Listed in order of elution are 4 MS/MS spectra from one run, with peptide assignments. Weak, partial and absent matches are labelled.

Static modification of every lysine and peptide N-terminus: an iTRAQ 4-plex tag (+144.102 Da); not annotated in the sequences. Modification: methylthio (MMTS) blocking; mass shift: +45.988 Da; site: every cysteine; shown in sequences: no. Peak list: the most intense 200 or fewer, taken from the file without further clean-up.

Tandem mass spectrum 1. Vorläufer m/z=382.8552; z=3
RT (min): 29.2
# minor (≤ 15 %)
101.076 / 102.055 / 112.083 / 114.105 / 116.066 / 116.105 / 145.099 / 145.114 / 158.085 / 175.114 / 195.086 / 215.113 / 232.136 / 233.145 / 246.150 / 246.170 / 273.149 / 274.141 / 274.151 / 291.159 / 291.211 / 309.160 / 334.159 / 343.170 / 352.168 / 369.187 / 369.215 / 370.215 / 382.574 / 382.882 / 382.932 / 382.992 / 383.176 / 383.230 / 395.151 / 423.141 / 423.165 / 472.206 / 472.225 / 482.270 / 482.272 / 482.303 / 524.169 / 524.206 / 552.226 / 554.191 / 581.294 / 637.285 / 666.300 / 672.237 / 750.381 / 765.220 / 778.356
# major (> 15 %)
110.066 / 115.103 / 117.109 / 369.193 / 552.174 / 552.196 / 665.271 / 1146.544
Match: ECELIHGR
Assignment confidence: favoured, 65%
Could also be: EECLLHGR (outside chance, 25%)
Fragment annotation under the best match:
102.055: Imm-E
114.105: reporter
115.103: reporter
116.105: reporter
117.109: reporter
215.113: y2-NH3
232.136: y2
274.151: b1
352.168: y3-NH3
369.193: y3
395.151: a2
423.141: b2
482.272: y4
524.206: a3
552.196: b3
665.271: b4
778.356: b5
1146.544: parent

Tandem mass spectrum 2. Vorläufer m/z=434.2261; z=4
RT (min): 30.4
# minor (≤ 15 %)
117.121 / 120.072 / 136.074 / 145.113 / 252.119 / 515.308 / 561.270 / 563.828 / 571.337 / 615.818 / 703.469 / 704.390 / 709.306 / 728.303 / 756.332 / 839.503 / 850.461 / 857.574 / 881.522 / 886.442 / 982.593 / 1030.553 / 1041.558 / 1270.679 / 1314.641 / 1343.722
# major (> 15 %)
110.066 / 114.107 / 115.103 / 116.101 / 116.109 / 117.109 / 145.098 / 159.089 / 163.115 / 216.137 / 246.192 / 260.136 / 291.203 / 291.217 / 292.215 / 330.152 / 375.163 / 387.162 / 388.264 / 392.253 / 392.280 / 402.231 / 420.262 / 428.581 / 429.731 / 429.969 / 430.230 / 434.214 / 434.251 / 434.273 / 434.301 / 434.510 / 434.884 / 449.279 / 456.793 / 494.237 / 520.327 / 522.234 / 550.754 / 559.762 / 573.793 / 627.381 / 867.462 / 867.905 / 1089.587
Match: no reliable match

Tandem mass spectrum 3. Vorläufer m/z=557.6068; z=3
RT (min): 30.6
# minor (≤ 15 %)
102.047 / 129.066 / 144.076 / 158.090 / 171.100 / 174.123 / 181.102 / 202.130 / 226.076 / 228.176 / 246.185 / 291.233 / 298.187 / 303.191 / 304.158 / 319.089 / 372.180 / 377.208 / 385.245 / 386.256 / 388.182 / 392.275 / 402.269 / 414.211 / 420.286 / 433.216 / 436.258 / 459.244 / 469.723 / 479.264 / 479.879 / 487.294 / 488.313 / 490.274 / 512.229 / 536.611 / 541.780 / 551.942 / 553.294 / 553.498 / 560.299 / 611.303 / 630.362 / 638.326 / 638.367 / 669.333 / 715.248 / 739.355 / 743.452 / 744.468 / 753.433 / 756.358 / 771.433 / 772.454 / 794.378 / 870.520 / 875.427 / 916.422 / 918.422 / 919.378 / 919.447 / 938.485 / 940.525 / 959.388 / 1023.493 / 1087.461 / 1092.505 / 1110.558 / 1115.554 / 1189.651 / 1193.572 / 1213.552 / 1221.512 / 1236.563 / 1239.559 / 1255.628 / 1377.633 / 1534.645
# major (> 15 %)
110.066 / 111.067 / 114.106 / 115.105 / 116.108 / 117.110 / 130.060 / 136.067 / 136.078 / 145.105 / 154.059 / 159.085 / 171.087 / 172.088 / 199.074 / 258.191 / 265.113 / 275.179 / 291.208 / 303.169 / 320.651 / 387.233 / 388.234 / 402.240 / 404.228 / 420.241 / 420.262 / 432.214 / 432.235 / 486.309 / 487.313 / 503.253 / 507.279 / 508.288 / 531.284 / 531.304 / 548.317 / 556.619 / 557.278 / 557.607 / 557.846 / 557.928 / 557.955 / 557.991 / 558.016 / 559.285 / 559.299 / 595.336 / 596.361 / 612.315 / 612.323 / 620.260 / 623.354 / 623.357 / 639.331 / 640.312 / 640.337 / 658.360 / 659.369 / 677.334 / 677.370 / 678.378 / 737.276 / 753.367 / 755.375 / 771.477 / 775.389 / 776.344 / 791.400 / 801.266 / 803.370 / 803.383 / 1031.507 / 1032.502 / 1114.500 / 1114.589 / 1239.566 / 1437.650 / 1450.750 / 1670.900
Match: none found

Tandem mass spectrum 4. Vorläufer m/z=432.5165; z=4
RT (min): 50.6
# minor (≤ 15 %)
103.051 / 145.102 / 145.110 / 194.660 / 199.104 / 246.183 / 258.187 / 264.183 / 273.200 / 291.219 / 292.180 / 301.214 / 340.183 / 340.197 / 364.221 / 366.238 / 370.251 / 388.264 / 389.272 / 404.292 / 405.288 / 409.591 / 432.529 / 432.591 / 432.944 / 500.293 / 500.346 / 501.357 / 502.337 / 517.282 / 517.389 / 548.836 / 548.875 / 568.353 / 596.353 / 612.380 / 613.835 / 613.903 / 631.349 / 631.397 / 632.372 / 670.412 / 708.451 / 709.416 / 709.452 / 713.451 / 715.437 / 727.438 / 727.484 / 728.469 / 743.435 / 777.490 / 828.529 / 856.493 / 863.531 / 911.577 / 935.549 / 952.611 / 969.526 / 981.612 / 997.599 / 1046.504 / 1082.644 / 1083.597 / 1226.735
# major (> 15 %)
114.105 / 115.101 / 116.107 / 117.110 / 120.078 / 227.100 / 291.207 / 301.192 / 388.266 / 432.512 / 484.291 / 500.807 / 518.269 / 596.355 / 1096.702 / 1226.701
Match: FPEIPKPELPK
Assignment confidence: favoured, 80%
Could also be: LPEFPKPELPK (outside chance, 5%)
Fragment annotation under the best match:
114.105: reporter
116.107: reporter
117.110: reporter
120.078: Imm-F
145.110: tag ion
264.183: a1
291.219: y1
292.180: b1
364.221: y5²⁺
366.238: y7³⁺
388.266: y2
389.272: y2 M+1
500.807: b6²⁺
501.357: y3
518.269: b3
596.353: int PKPE
612.380: y4-H2O
631.349: b4
727.438: y5
1096.702: y7
1226.701: b8

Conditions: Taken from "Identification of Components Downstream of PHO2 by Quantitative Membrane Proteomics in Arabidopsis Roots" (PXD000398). The specimen is from Arabidopsis thaliana. The study searched for proteins downstream of the ubiquitin-conjugating enzyme PHO2 in Arabidopsis roots. It used iTRAQ-labelled quantitative membrane proteomics, comparing wild type and the pho2 mutant under two phosphate growth conditions, with SCX-fractionated replicate sets. Recorded for this sample: material: root; fraction: SCX fraction 48. The proteins underwent trypsin digestion. Source instrument: TripleTOF 5600.